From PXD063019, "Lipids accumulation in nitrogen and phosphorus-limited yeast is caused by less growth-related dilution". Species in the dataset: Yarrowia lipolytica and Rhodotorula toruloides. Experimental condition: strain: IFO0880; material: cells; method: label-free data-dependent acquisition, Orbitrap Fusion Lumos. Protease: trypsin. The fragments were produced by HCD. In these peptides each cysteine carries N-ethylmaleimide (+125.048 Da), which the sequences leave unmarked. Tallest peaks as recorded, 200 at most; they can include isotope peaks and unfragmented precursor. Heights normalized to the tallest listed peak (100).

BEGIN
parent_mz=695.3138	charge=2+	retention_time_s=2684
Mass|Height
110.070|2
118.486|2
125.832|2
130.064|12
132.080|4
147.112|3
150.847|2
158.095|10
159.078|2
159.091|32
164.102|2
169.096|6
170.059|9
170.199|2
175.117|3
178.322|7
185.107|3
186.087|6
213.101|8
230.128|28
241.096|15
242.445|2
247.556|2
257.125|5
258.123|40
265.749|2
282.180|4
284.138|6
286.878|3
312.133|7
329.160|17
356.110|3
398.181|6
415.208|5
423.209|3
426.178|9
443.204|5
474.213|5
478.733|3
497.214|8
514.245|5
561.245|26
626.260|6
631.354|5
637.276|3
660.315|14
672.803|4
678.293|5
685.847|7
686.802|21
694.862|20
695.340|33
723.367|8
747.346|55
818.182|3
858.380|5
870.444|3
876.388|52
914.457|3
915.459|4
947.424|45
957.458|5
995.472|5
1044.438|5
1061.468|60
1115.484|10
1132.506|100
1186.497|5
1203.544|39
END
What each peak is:
y(1) +R	175.117
y(3) +CA	474.213
y(4) +S	561.245
y(5) +V	660.315
y(6) +S	747.346
y(7) +E	876.388
y(8) +A	947.424
y(9) +N	1061.468
y(10) +A	1132.506
y(11) +A	1203.544
b(2) +WA	258.123
b(3) +A	329.160
b(4) +N	443.204
b(5) +A	514.245
y(1)-NH3	158.095
y(7)-H2O	858.380
y(9)-NH3	1044.438
y(10)-NH3	1115.484
b(4)-NH3	426.178
b(5)-NH3	497.214
b(6)-NH3	626.260
a(2)	230.128
a(4)	415.208
precursor-NH3²⁺	686.802
int(AN)	186.087
int(AAN)	257.125
imm(W)	159.091
Peptide: WAANAESVSCAR (0.99)
Modifications: only the fixed ones
Calculated mass: 1388.6143 Da
Precursor mass error: -0.9 ppm
Share of listed intensity explained: 72%
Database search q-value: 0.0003
Observed mass: 1388.613 Da
Order taken from the database: C10-A11